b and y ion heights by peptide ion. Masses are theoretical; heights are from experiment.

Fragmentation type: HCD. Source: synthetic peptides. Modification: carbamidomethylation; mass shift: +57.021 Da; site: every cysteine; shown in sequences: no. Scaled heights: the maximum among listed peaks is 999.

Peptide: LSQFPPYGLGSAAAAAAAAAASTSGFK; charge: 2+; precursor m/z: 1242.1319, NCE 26
329.182:51 [b3] | 438.235:16 [y4] | 476.250:30 [b4]
768.389:23 [y8] | 839.426:19 [y9] | 890.441:29 [b8]
981.500:24 [y11] | 1003.525:56 [b9] | 1004.510:999 [y23²⁺]
1052.537:24 [y12] | 1078.045:96 [y24²⁺] | 1123.574:28 [y13]
1194.611:28 [y14] | 1265.648:25 [y15] | 1480.739:100 [y18]
1593.823:21 [y19] | 1650.845:62 [y20] | 1910.961:23 [y22]

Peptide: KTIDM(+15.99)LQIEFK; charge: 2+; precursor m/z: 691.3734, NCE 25
147.113:294 [y1] | 230.150:175 [b2] | 294.181:999 [y2]
343.234:106 [b3] | 423.224:265 [y3] | 423.723:72 [b7²⁺]
458.261:527 [b4] | 480.265:19 [b8²⁺] | 520.260:16 [y8²⁺]
536.308:198 [y4] | 544.786:70 [b9²⁺] | 576.802:35 [y9²⁺]
605.296:39 [b5] | 618.321:36 [b10²⁺] | 627.326:70 [y10²⁺]
664.366:119 [y5] | 718.380:74 [b6] | 777.451:121 [y6]
846.439:213 [b7] | 924.486:476 [y7] | 959.523:238 [b8]
1039.513:337 [y8] | 1088.566:797 [b9] | 1152.597:352 [y9]
1235.634:282 [b10] | 1253.645:560 [y10]

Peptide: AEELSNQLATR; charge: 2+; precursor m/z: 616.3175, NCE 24
175.119:88 [y1] | 201.087:575 [b2] | 276.167:184 [y2]
330.130:580 [b3] | 347.204:303 [y3] | 351.698:6 [y6²⁺]
395.214:26 [y7²⁺] | 443.214:163 [b4] | 451.756:43 [y8²⁺]
460.288:216 [y4] | 516.278:193 [y9²⁺] | 530.246:75 [b5]
580.799:41 [y10²⁺] | 588.346:137 [y5] | 644.289:18 [b6]
702.389:310 [y6] | 772.347:38 [b7] | 789.421:999 [y7]
885.431:47 [b8] | 902.505:472 [y8] | 956.468:40 [b9]
1031.548:391 [y9] | 1057.516:14 [b10]

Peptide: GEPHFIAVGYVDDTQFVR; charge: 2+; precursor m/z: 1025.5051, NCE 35
175.119:300 [y1] | 187.071:35 [b2] | 274.187:46 [y2]
284.124:60 [b3] | 421.183:460 [b4] | 421.256:41 [y3]
549.314:90 [y4] | 568.251:575 [b5] | 650.362:867 [y5]
681.336:244 [b6] | 752.373:168 [b7] | 765.389:449 [y6]
851.441:93 [b8] | 880.416:135 [y7] | 883.947:49 [y15²⁺]
979.484:157 [y8] | 1142.548:169 [y9] | 1199.569:914 [y10]
1298.638:519 [y11] | 1369.675:999 [y12] | 1482.759:696 [y13]
1629.827:399 [y14] | 1766.886:31 [y15]

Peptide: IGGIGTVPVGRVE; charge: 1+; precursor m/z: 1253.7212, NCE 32
228.134:102 [b3] | 247.129:64 [y2] | 341.218:98 [b4]
398.240:65 [b5] | 403.230:95 [y3] | 460.251:203 [y4]
499.287:79 [b6] | 559.320:75 [y5] | 598.356:229 [b7]
656.373:999 [y6] | 755.441:311 [y7] | 856.489:78 [y8]
913.510:173 [y9] | 1007.600:938 [b11] | 1026.594:60 [y10]
1083.616:218 [y11] | 1106.668:566 [b12] | 1140.637:115 [y12]

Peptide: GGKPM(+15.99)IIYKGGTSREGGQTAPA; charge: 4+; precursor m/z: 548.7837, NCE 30
187.108:999 [y2] | 243.145:37 [b3] | 258.145:21 [y3]
340.198:15 [b4] | 569.294:14 [b17³⁺] | 569.300:14 [y17³⁺]
600.317:53 [b6] | 611.981:138 [b18³⁺] | 645.663:318 [b19³⁺]
669.342:144 [b20³⁺] | 713.401:39 [b7] | 796.417:16 [b15²⁺]
796.905:20 [y16²⁺] | 824.927:19 [b16²⁺] | 876.465:47 [b8]
917.467:56 [b18²⁺] | 926.965:17 [y18²⁺] | 967.991:67 [b19²⁺]

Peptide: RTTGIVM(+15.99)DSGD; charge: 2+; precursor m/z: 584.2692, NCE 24
134.045:162 [y1] | 191.066:543 [y2] | 258.156:79 [b2]
265.158:2 [b5²⁺] | 278.098:275 [y3] | 314.692:46 [b6²⁺]
359.204:96 [b3] | 388.210:300 [b7²⁺] | 393.125:298 [y4]
416.225:53 [b4] | 445.724:331 [b8²⁺] | 489.240:641 [b9²⁺]
517.750:228 [b10²⁺] | 529.309:990 [b5] | 540.161:467 [y5]
628.378:999 [b6] | 639.229:313 [y6] | 752.313:8 [y7]
775.413:408 [b7] | 809.335:18 [y8] | 890.440:236 [b8]
910.382:18 [y9] | 977.472:229 [b9] | 1034.494:38 [b10]

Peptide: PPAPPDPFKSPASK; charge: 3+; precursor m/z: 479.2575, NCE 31
147.113:399 [y1] | 195.113:70 [b2] | 234.145:113 [y2]
266.150:118 [b3] | 363.203:113 [b4] | 382.719:54 [y7²⁺]
402.235:145 [y4] | 431.245:999 [y8²⁺] | 489.267:229 [y5]
517.769:46 [b10²⁺] | 537.285:107 [y10²⁺] | 575.282:679 [b6]
585.811:855 [y11²⁺] | 617.362:231 [y6] | 621.330:95 [y12²⁺]
645.330:47 [b13²⁺] | 669.856:181 [y13²⁺] | 764.430:84 [y7]
819.404:72 [b8] | 861.483:125 [y8] | 1073.563:37 [y10]

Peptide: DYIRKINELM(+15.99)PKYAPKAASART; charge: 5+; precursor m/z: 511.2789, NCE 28
120.066:157 [y1] | 226.131:30 [b5³⁺] | 253.140:70 [y5²⁺]
279.098:111 [b2] | 288.659:78 [y6²⁺] | 347.204:142 [y3]
395.235:103 [b6²⁺] | 401.233:151 [y8²⁺] | 420.907:44 [y12³⁺]
434.236:811 [y4] | 436.751:40 [y9²⁺] | 505.273:999 [y5]
516.777:92 [b8²⁺] | 518.283:258 [y10²⁺] | 548.283:84 [b4]
550.628:41 [y15³⁺] | 573.319:89 [b9²⁺] | 576.310:616 [y6]
582.330:67 [y11²⁺] | 584.643:400 [b14³⁺] | 588.642:284 [y16³⁺]
616.994:173 [b15³⁺] | 626.336:46 [y17³⁺] | 630.857:150 [y12²⁺]
646.837:94 [b10²⁺] | 659.692:381 [b16³⁺] | 676.378:159 [b5]
704.405:58 [y7] | 876.461:128 [b14²⁺]

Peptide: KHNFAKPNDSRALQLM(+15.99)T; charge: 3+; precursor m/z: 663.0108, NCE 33
120.066:461 [y1] | 266.161:471 [b2] | 267.101:728 [y2]
363.706:68 [b6²⁺] | 412.232:20 [b7²⁺] | 508.244:25 [y4]
526.767:44 [b9²⁺] | 527.273:288 [b4] | 598.310:406 [b5]
621.328:68 [y5] | 631.314:92 [y11²⁺] | 648.334:80 [b11²⁺]
683.852:40 [b12²⁺] | 695.361:67 [y12²⁺] | 726.405:381 [b6]
730.880:27 [y13²⁺] | 740.394:677 [b13²⁺] | 804.414:999 [y14²⁺]
804.424:999 [b14²⁺] | 848.466:60 [y7] | 860.966:494 [b15²⁺]
929.965:90 [y16²⁺] | 934.483:73 [b16²⁺] | 935.498:143 [y8]
1050.525:36 [y9] | 1052.527:80 [b9] | 1164.568:22 [y10]
1261.620:145 [y11]

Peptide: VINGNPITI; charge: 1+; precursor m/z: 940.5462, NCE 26
443.286:999 [y4] | 498.267:563 [b5] | 595.320:220 [b6]
708.404:375 [b7] | 728.394:118 [y7] | 809.452:218 [b8]

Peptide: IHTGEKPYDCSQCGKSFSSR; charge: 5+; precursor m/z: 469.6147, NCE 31
175.119:135 [y1] | 251.150:507 [b2] | 262.151:106 [y2]
310.148:49 [y8³⁺] | 349.183:338 [y3] | 352.198:82 [b3]
356.193:64 [y6²⁺] | 384.704:249 [y7²⁺] | 409.219:62 [b4]
463.740:63 [b8²⁺] | 464.719:999 [y8²⁺] | 496.251:204 [y4]
521.254:326 [b9²⁺] | 528.748:63 [y9²⁺] | 538.262:152 [b5]
572.264:90 [y10²⁺] | 583.283:549 [y5] | 601.269:124 [b10²⁺]
644.785:96 [b11²⁺] | 768.400:110 [y7]